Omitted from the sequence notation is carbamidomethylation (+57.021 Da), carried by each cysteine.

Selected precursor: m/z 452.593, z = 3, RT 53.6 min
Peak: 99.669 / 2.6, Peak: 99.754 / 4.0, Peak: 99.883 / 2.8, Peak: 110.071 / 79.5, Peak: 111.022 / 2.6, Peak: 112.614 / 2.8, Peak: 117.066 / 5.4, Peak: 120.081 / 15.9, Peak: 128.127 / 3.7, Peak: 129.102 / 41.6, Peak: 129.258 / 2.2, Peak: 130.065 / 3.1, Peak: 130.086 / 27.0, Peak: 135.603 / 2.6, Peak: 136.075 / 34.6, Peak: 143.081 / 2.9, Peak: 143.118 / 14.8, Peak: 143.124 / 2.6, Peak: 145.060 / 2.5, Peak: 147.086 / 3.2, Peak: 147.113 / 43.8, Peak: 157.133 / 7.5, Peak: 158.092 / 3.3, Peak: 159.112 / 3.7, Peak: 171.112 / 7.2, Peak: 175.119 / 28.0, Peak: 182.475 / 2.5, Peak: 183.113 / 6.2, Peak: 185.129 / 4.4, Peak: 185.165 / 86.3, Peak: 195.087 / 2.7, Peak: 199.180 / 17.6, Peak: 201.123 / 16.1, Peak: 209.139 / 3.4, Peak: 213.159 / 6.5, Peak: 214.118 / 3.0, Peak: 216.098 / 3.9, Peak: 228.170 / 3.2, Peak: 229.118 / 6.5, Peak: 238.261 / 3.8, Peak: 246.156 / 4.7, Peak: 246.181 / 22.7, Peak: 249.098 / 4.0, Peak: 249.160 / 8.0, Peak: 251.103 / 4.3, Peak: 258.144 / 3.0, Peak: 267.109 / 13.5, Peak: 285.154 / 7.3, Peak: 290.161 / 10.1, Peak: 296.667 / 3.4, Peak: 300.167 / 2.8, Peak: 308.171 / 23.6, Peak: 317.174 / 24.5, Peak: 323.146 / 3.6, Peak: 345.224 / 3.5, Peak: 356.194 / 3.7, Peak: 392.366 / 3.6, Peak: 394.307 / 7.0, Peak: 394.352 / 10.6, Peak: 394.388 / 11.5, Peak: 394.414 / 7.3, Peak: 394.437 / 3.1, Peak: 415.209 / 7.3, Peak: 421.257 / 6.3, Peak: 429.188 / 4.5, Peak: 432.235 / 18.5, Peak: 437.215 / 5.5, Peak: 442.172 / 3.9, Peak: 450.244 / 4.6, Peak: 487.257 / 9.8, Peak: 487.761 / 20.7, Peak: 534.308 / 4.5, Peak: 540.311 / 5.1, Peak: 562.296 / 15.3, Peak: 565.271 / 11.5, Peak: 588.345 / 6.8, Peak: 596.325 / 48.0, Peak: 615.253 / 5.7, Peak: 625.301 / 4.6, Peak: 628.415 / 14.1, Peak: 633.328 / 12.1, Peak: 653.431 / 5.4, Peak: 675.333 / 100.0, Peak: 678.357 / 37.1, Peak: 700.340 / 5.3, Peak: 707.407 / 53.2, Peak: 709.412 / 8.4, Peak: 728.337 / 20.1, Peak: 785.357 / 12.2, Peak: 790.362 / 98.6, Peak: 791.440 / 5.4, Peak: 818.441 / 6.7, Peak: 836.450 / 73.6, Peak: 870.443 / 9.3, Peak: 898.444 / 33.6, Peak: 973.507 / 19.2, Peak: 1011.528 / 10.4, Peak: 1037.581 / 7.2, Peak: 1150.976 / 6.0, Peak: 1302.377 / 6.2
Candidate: VIGIHEGFSGLVK
Confidence: near certain, 99%
Intensity explained: 40%; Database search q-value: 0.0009; Precursor neutral mass: 1354.757 Da; Order not fixed by the main ion series: V1-I2, G3-I4, G7-L11
Matched peaks: 110.071 -> imm H, 120.081 -> imm F, 129.102 -> y1-H2O, 130.086 -> y1-NH3, 147.113 -> y1, 185.165 -> a2, 213.159 -> b2, 228.170 -> y2-H2O, 246.181 -> y2, 258.144 -> int. SGL, 308.171 -> int. GIH, 421.257 -> int. IGIH, 437.215 -> int. GIHE, 487.257 -> y9²⁺, 596.325 -> b12-H2O²⁺, 707.407 -> y7, 818.441 -> y8-H2O, 836.450 -> y8, 973.507 -> y9
Apparently also in the isolation window: ILLDQFR [z=2] - 175.119 -> y1, 450.244 -> y3, 565.271 -> y4, 678.357 -> y5, 791.440 -> y6

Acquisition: The sample was taken from Schistosoma mansoni. Dissected worm fragments were sonicated, denatured with RapiGest, reduced, alkylated and trypsin-digested; 700 ng of peptides per run were separated over a 90 min gradient on a Q Exactive HF in positive mode with Top16 DDA. The sample: material: esophageal fragment of adult worm; time: adult, 45 days after mouse infection. The digestion used trypsin. Measurements were performed with Q Exactive HF as the instrument.